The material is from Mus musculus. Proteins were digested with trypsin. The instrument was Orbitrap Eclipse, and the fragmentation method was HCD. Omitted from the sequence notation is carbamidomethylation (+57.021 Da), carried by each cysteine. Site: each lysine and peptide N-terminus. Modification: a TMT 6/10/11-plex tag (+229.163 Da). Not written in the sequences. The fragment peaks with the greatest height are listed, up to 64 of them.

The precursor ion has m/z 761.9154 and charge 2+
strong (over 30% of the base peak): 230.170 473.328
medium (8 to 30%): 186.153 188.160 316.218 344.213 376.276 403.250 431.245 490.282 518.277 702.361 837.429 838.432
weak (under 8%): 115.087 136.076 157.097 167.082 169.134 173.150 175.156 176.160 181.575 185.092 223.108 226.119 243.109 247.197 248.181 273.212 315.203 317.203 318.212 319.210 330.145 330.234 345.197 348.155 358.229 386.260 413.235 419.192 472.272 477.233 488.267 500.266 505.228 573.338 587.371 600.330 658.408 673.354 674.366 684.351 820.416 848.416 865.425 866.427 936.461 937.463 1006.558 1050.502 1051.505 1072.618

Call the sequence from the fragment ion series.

For the precursor at m/z 761.9154 in charge state 2+, the neutral mass is 1521.816 Da.

y series, read from the C-terminus, beginning at water plus a proton (19.018):
y1 376.276: +357.258 = K(+229.16)
y2 473.328: +97.052 = P
y3 587.371: +114.043 = N
y4 658.408: +71.037 = A
The gap from the last y ion to the whole peptide (MH+) is 864.42, which corresponds to unidentified residues

Reading from the N-terminal end, the b series starts at a proton (1.007):
b1 344.213: +343.206 = N with the terminal +229.16
b2 431.245: +87.032 = S
b3 518.277: +87.032 = S
b5 702.361: +184.084 = possibly P + S (order not shown)
b6 865.425: +163.064 = Y
b7 936.461: +71.036 = A
b8 1050.502: +114.041 = N
Final b -> MH+ less water: 454.31 = possibly K(+229.16) + P (order not shown)

Result: NSS{184.084}YANPK, incomplete where a mass is shown.

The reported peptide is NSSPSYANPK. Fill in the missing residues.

184.084 Da is PS, whose residues add up to 184.085.
Total: 1521.819 Da calculated, 1521.816 Da from the precursor.

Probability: 0.99
Fragment matches: 376.276 (y1 +K), 473.328 (y2 +P), 587.371 (y3 +N), 658.408 (y4 +A), 344.213 (b1 +N), 431.245 (b2 +S), 518.277 (b3 +S), 702.361 (b5 +PS), 865.425 (b6 +Y), 936.461 (b7 +A), 1050.502 (b8 +N), 413.235 (b2-H2O), 500.266 (b3-H2O), 684.351 (b5-H2O), 316.218 (a1), 403.250 (a2), 490.282 (a3), 674.366 (a5), 837.429 (a6), 157.097 (internal SP-CO), 167.082 (internal SP-H2O), 185.092 (internal SP), 330.145 (internal PSY-H2O), 348.155 (internal PSY), 419.192 (internal PSYA), 136.076 (imm(Y)), 230.170 (intact tag)